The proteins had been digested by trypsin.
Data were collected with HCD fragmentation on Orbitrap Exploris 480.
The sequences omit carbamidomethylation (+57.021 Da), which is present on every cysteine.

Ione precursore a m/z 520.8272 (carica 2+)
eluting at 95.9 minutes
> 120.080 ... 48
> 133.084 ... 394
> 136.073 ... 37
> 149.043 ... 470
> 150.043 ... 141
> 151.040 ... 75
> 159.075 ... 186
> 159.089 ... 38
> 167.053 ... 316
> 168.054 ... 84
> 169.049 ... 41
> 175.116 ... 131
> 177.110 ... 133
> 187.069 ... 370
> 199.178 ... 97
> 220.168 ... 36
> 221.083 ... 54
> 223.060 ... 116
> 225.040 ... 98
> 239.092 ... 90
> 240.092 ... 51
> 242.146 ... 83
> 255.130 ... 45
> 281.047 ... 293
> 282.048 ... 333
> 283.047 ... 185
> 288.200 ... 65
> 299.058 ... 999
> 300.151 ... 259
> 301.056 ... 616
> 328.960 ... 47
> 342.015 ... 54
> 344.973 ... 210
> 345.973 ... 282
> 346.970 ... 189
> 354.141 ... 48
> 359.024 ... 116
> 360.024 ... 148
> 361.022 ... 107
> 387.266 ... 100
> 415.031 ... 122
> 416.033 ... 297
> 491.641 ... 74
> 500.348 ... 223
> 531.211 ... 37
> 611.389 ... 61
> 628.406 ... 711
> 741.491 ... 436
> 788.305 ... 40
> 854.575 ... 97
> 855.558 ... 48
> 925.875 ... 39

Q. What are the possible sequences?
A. DALIQIVLR (confidence 99%)

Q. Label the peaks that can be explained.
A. 159.075 -> a2, 175.116 -> y1, 187.069 -> b2, 288.200 -> y2, 300.151 -> b3, 387.266 -> y3, 500.348 -> y4, 628.406 -> y5, 741.491 -> y6, 854.575 -> y7

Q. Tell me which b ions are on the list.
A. b2 and b3.